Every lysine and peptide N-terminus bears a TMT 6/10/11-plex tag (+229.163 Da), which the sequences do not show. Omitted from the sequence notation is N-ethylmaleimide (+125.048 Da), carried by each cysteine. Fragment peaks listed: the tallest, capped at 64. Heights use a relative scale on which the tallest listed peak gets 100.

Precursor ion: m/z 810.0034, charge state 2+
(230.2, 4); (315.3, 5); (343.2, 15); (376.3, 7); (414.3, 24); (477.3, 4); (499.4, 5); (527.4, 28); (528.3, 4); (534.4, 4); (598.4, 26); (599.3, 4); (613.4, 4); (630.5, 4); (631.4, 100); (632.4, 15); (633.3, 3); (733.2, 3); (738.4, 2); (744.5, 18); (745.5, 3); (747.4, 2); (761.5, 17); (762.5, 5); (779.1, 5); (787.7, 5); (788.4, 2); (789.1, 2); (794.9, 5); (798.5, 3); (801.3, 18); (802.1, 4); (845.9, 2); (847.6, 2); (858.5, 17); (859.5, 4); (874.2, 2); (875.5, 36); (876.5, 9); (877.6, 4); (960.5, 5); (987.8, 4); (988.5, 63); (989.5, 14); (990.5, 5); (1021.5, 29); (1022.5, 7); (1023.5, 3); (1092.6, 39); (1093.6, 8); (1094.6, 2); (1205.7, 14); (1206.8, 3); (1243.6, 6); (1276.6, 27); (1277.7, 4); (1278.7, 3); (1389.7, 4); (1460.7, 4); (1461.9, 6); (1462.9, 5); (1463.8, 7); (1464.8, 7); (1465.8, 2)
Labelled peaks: 376.3 is y1 +K, 477.3 is y2 +T, 534.4 is y3 +G, 631.4 is y4 +P, 744.5 is y5 +L, 858.5 is y6 +N, 1021.5 is y7 +Y, 1092.6 is y8 +A, 1205.7 is y9 +I, 1276.6 is y10 +A, 343.2 is b1 +I, 414.3 is b2 +A, 527.4 is b3 +I, 598.4 is b4 +A, 761.5 is b5 +Y, 875.5 is b6 +N, 988.5 is b7 +L, 1243.6 is b10 +PGT, 613.4 is y4-H2O, 315.3 is a1, 499.4 is a3, 847.6 is a6, 801.3 is precursor-H2O++, 528.3 is b3 iso1, 599.3 is b4 iso1, 632.4 is y4 iso1, 745.5 is y5 iso1, 762.5 is b5 iso1, 859.5 is y6 iso1, 876.5 is b6 iso1, 989.5 is b7 iso1, 1022.5 is y7 iso1, 1093.6 is y8 iso1, 1206.8 is y9 iso1, 1277.7 is y10 iso1
Putative peptide: IAIAYNLPGTK, 99%
PTMs: only the fixed ones; Elemental formula: C70[13C]8H129N15[15N]2O19; Monoisotopic mass: 1617.9860 Da; Mass error: +3.9 ppm; Bond coverage: 10 of 10; Taxon: Mus musculus; Neutral mass: 1617.992 Da

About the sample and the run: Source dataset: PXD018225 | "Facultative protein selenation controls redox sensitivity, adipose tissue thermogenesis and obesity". Sample source (organism): Mus musculus. Digested with trypsin. Instrument: LTQ Orbitrap Velos, CID. MS2 resolution: low (0.5 m/z tolerance).